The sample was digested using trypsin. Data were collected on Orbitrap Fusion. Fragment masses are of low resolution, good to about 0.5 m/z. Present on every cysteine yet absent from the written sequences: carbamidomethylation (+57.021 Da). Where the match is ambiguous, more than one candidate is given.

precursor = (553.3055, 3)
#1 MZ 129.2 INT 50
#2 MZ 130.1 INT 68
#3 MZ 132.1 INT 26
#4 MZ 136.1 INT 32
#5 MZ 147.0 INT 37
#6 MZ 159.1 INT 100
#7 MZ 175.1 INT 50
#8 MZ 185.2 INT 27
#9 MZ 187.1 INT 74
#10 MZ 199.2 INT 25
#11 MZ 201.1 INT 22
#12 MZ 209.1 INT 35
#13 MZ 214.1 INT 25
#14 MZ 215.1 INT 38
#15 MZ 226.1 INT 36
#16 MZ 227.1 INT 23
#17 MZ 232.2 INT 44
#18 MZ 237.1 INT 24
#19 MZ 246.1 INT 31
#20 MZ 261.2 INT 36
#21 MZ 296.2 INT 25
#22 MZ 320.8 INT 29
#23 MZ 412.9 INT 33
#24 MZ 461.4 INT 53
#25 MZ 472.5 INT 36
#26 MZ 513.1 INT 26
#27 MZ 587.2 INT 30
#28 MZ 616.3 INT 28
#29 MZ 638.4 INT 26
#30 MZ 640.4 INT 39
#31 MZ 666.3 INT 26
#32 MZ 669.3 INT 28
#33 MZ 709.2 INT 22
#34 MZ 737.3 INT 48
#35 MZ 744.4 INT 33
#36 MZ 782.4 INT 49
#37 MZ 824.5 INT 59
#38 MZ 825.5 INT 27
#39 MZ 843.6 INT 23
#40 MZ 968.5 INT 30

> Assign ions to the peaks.
175.1,y1
209.1,a2
226.1,b4^2
237.1,b2
246.1,y2
320.8,y6^2
412.9,y8^2
461.4,y9^2
472.5,y4
638.4,a7
640.4,y6
666.3,b7
737.3,b8
824.5,y8
825.5,y8 isotope

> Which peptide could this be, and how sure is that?
VHVDTGGAPPSPALLAR 0.99

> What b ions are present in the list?
b2, b4, b7 and b8.

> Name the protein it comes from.
Long-chain-fatty-acid--CoA ligase FadD13 (MSMEI_1938, I7G6Z7), residues 291 to 307; number of other genes with the same peptide: 1.

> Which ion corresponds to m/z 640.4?
The annotation at m/z 640.4 is y6, which stands for the last 6 residues (PALLAR), charge 1+.

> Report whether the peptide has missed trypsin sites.
No missed sites.